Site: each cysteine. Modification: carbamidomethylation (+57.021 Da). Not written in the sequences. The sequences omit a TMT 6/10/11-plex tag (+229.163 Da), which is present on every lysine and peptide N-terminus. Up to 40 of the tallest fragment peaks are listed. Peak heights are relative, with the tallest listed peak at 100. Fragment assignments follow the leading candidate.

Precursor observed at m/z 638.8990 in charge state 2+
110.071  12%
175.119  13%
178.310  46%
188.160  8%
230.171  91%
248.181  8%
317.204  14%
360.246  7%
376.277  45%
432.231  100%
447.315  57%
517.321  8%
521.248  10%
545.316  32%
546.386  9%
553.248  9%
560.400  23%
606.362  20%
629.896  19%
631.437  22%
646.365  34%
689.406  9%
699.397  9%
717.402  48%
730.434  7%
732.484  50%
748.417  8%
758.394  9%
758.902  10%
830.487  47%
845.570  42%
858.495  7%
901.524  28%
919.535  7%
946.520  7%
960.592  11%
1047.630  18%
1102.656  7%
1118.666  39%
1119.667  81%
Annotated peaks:
ion	m/z
y1 +K	376.277
y2 +A	447.315
y3 +L	560.400
y4 +A	631.437
y5 +T	732.484
y6 +I	845.570
y7 +D	960.592
b1 +S	317.204
b2 +D	432.231
b3 +I	545.316
b4 +T	646.365
b5 +A	717.402
b6 +L	830.487
b7 +A	901.524
b5-H2O	699.397
a3	517.321
a5	689.406
precursor-H2O++	629.896
whole tag	230.171
Sequences that fit: {"SDITALAK": "confident"}
Intensity explained: 67%; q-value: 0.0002; Order not shown by the fragments: none

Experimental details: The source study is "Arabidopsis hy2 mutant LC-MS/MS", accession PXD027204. Biological source: Arabidopsis thaliana. Experimental condition: strain: Col-4; material: seedlings; genotype: wild type; medium: half-strength Murashige and Skoog, 1% sucrose, agar; fraction: 5. Peptides were generated by digestion with trypsin. Instrument used: Orbitrap Fusion Lumos. Fragmentation used: HCD.